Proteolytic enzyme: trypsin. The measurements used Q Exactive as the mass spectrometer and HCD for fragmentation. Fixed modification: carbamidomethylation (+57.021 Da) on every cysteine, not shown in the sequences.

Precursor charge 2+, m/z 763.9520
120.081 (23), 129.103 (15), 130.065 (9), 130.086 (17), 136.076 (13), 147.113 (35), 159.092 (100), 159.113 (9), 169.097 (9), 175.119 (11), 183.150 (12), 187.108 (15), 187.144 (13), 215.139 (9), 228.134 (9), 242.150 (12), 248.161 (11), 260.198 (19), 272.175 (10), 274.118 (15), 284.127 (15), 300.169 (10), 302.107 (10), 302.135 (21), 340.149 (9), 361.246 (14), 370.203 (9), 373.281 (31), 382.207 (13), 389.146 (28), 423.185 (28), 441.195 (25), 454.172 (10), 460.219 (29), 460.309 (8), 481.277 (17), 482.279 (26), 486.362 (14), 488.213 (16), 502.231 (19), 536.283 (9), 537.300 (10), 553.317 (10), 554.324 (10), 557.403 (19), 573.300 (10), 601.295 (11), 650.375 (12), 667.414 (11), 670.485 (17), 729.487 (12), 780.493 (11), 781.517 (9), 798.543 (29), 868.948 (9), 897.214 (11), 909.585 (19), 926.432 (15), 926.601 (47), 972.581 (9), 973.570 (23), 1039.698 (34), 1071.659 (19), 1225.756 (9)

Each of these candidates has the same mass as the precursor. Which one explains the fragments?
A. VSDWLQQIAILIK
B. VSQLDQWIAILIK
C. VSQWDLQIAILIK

Choose A, VSDWLQQIAILIK.

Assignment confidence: 99%
Matched peaks:
- 129.10: y1-H2O
- 130.09: y1-NH3
- 147.11: y1
- 159.09: imm. W
- 159.11: a2
- 169.10: b2-H2O
- 187.11: b2
- 242.15: int(LQ)
- 260.20: y2
- 272.18: int(WL-CO)
- 284.13: b3-H2O
- 300.17: int(WL)
- 302.14: b3
- 373.28: y3
- 389.15: int(SDW)
- 460.22: a4
- 486.36: y4
- 488.21: b4
- 502.23: int(SDWL)
- 557.40: y5
- 573.30: a5
- 601.30: b5
- 670.49: y6
- 781.52: y7-NH3
- 798.54: y7
- 909.59: y8-NH3
- 926.60: y8
- 1039.70: y9
- 1225.76: y10